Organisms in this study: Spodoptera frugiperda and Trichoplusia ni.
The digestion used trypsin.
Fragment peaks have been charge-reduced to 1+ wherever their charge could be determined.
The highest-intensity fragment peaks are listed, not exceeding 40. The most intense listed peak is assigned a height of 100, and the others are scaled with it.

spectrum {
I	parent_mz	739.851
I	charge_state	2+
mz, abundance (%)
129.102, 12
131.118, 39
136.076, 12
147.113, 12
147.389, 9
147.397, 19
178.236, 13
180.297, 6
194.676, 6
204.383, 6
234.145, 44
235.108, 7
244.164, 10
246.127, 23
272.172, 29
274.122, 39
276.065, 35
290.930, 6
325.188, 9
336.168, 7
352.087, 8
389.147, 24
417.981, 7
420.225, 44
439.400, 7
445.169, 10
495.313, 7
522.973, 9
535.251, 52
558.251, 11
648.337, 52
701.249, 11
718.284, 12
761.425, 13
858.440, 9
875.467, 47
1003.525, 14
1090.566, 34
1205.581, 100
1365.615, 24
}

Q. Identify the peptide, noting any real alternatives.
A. IC(+57.02)DSQNIIDWSK - 99%

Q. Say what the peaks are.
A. y1 (147.11), y2 (234.15), y3 (420.23), y4 (535.25), y5 (648.34), y6 (761.43), y7 (875.47), y8 (1003.53), y9 (1090.57), y10 (1205.58), y11 (1365.62), b2 (274.12), b3 (389.15), b6 (718.28), y1-H2O (129.10), y7-NH3 (858.44), b6-NH3 (701.25), a2 (246.13), int(C(+57.02)D) (276.07), int(DSQN) (445.17)

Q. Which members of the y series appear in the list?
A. y1, y2, y3, y4, y5, y6, y7, y8, y9, y10 and y11.

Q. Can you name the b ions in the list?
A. b2, b3 and b6.

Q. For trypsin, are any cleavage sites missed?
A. There are none.

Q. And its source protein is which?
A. leucine--tRNA ligase (LOC113496341, A0A7E5VSN7, Trichoplusia ni), residues 762 to 773.